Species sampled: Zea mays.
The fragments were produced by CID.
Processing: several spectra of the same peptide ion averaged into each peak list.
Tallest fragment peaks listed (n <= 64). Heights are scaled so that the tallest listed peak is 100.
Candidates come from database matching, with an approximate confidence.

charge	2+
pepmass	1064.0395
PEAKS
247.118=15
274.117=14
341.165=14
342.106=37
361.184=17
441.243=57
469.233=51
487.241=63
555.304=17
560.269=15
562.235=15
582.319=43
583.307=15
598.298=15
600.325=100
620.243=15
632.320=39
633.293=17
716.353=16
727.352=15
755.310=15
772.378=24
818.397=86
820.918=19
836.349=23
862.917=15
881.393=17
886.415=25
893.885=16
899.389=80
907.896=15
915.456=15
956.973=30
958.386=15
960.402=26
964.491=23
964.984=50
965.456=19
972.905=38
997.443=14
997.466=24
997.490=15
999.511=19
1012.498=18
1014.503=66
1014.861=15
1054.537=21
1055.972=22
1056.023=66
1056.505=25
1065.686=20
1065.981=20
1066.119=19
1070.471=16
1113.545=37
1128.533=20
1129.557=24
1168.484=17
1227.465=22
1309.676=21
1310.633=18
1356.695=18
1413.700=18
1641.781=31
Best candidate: AQTSVINGN[+0.9840]LNPVWNEELK
Match confidence: leaning
Other candidates: AQTSVINGNLN[+0.9840]PVWNEELK (doubtful); AQTSVIN[+0.9840]GNLNPVWNEELK (doubtful)
Matched peaks, taking the likeliest candidate:
- b6, 600.325
- y6, 818.397
- y8, 1014.503
- b5, 487.241
- b5-H2O, 469.233
- y17²⁺ M+1, 964.984
- b6-H2O, 582.319
- y5, 632.320
- b11, 1113.545
- b9, 886.415
- y17²⁺, 964.491
- b13, 1309.676
- y9, 1128.533
- b10, 999.511
- y14²⁺, 820.918
- y12, 1413.700
- y11, 1356.695
- b6-NH3, 583.307
- y8-NH3, 997.490